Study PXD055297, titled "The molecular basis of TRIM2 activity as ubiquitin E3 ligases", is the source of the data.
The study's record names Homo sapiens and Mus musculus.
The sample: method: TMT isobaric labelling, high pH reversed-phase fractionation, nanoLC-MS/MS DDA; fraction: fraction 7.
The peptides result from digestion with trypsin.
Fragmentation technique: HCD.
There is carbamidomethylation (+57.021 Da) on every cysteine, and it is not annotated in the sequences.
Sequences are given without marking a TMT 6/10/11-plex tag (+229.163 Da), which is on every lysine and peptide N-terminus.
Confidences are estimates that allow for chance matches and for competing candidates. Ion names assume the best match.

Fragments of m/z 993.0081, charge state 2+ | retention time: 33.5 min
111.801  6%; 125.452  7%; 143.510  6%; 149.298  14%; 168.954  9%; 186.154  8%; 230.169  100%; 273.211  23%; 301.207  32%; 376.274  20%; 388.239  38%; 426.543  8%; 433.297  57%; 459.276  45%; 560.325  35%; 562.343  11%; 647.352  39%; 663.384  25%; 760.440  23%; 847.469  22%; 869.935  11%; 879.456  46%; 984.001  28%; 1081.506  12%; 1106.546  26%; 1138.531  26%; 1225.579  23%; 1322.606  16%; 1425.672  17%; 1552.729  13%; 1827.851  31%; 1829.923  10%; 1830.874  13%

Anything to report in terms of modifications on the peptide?
No reportable modification.

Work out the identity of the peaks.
{"230.169": "tag ion", "273.211": "a1", "301.207": "b1", "376.274": "y1", "388.239": "b2", "433.297": "y2", "459.276": "b3", "560.325": "b4", "562.343": "y3", "647.352": "b5", "663.384": "y4", "760.440": "b6", "847.469": "b7", "879.456": "y6", "984.001": "precursor-H2O++", "1081.506": "y8", "1106.546": "b10", "1138.531": "y9", "1225.579": "y10", "1322.606": "b12", "1425.672": "y12", "1552.729": "b14"}

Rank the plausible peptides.
ASATSLSGSDSETEGK
Confidence: almost certain
Other possibilities: none found

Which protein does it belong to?
Cap-specific mRNA (nucleoside-2'-O-)-methyltransferase 1 (Cmtr1, Q9DBC3, Mus musculus), residues 44 to 59; number of other genes with the same peptide: 2.